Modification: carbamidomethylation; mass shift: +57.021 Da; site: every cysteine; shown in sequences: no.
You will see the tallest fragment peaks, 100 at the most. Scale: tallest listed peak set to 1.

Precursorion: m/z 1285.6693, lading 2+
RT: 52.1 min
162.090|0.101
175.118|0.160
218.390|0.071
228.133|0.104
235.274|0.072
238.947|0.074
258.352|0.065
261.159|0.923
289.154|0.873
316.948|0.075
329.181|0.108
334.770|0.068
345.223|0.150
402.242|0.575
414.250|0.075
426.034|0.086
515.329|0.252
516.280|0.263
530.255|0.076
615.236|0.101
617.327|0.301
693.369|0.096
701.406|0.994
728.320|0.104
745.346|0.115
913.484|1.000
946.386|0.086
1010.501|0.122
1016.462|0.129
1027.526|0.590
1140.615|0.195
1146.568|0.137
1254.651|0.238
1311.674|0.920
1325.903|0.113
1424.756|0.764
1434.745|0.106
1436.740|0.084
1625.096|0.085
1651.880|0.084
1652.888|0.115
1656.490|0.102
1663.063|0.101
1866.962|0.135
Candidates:
1. [Delta:H(2)C(2)]-YVINTSTNNIIGNINPDWIGGIR, leaning, 80%
Precursor neutral mass: 2569.324 Da
What each peak is:
175.118 y1+
345.223 y3+
515.329 y5+
701.406 y6+
913.484 y8+
1027.526 y9+
1140.615 y10+
1254.651 y11+
1311.674 y12+
1424.756 y13+
1651.880 y15+
1866.962 y17+
289.154 b2+
402.242 b3+
516.280 b4+
617.327 b5+
1146.568 b10+
1010.501 y9-NH3+
1016.462 b9-NH3+
162.090 a1+
261.159 a2+
228.133 int(IN)
329.181 int(INT)
1652.888 y15+ iso1

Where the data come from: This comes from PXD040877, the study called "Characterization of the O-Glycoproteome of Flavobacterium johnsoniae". The sample comes from Flavobacterium johnsoniae UW101. The sample: strain: UW101; material: soluble fraction; extract: SDS-PAGE gel bands, trypsin digest. The protease used was trypsin. The spectra were recorded on Orbitrap Fusion Lumos.